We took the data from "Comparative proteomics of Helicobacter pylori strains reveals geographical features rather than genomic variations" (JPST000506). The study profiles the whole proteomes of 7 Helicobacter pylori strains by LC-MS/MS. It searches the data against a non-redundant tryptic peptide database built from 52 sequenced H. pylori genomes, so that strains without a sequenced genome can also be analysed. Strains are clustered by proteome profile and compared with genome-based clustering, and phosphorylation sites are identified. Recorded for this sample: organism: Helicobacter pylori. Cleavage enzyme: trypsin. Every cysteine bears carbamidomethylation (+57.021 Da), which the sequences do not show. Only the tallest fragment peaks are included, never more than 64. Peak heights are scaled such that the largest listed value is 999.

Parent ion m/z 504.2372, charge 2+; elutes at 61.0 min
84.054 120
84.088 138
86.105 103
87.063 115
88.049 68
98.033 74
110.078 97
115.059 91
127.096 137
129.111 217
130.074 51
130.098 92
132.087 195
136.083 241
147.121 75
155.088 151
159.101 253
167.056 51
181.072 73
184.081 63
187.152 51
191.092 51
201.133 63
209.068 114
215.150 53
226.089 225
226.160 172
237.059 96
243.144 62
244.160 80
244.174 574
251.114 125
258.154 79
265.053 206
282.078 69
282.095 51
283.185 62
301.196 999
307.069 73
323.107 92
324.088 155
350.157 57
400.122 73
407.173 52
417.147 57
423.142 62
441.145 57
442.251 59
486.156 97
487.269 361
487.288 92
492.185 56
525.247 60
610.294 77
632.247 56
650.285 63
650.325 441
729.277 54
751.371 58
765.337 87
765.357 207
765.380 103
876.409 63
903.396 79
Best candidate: NQDYWGPK, probability 90%
PTMs: none | Theoretical neutral mass: 1006.4508 Da | Precursor mass error: +8.9 ppm | Intensity explained: 12% | Bond coverage: 3 of 7 | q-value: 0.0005 | Neutral mass: 1006.460 Da | Order taken from the database: N1-Q2, W5-K8
Ions assigned: y4 (487.27) | y5 (650.33) | y6 (765.36)